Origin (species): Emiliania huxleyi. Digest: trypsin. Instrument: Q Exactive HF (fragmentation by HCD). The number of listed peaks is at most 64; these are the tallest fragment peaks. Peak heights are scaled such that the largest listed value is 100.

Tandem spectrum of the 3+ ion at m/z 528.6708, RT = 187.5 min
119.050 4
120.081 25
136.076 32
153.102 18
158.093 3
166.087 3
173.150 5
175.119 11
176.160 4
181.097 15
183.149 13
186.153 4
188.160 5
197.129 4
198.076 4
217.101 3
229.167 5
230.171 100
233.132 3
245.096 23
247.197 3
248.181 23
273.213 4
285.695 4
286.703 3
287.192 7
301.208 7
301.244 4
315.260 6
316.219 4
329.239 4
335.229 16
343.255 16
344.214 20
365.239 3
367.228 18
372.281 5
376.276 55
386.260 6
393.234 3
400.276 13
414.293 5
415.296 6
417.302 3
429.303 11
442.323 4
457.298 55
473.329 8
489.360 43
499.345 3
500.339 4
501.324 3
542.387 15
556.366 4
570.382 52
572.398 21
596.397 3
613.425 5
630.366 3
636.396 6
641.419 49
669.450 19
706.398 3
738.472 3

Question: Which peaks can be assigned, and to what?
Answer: y1 at 376.276, y2 at 489.360, y3 at 636.396, y4(2+) at 367.228, b1 at 343.255, b2 at 457.298, b3 at 570.382, b4 at 641.419, b5 at 738.472, y3-64 at 572.398, y4-64 at 669.450, y4-64(2+) at 335.229, a1 at 315.260, a2 at 429.303, a3 at 542.387, a4 at 613.425, whole tag at 230.171

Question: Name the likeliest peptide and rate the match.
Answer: (+229.16)-LNLAPIPM(+15.99)IK(+229.16) (confident)

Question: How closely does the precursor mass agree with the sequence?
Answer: Calc. m/z 528.6701, error +1.2 ppm.